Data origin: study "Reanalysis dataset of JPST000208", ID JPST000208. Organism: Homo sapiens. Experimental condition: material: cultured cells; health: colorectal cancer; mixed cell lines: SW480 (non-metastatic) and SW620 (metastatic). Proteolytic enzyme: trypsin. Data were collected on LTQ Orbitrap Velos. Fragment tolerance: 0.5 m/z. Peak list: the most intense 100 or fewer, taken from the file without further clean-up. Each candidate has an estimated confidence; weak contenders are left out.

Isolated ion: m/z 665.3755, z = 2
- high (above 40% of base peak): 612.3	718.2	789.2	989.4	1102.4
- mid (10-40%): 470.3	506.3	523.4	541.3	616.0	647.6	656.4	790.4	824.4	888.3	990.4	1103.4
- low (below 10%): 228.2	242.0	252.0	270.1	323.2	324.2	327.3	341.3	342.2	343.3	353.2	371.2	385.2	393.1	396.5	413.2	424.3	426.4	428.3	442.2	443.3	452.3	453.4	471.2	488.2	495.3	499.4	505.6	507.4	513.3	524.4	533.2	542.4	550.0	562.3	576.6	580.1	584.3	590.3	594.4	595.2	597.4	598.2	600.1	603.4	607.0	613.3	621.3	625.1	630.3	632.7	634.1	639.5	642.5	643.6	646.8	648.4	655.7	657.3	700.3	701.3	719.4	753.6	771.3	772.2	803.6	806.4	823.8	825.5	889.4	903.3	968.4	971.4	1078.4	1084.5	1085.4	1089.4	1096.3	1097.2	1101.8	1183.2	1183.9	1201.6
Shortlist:
- VKLTVAPDGSQSK (99%)
Mods: none
Chemical formula: C57H100N16O20
Matched intensity: 80%
Backbone bonds with an ion: 7 of 12
From protein: Protein naked cuticle homolog 1 (NKD1, Q969G9)
Protein positions: 183-195
Organism: Homo sapiens
Neutral mass: 1328.736 Da
Interpreted peaks: 789.2 y8 | 718.2 y7 | 1102.4 y11 | 989.4 y10 | 612.3 b6 | 656.4 parent-H2O²⁺ | 888.3 y9 | 541.3 b5 | 506.3 y5 | 790.4 y8 iso1 | 824.4 b8 | 1103.4 y11 iso1 | 616.0 y12²⁺ | 990.4 y10 iso1 | 523.4 b5-H2O | 719.4 y7 iso1 | 341.3 b3 | 613.3 b6 iso1 | 594.4 b6-H2O | 889.4 y9 iso1 | 442.2 b4 | 542.4 b5 iso1 | 228.2 b2 | 771.3 y8-H2O | 1084.5 y11-H2O | 323.2 b3-H2O | 701.3 y7-NH3 | 424.3 b4-H2O | 971.4 y10-H2O | 524.4 b5-H2O iso1 | 513.3 a5 | 700.3 y7-H2O | 507.4 y5 iso1 | 825.5 b8 iso1 | 443.3 b4 iso1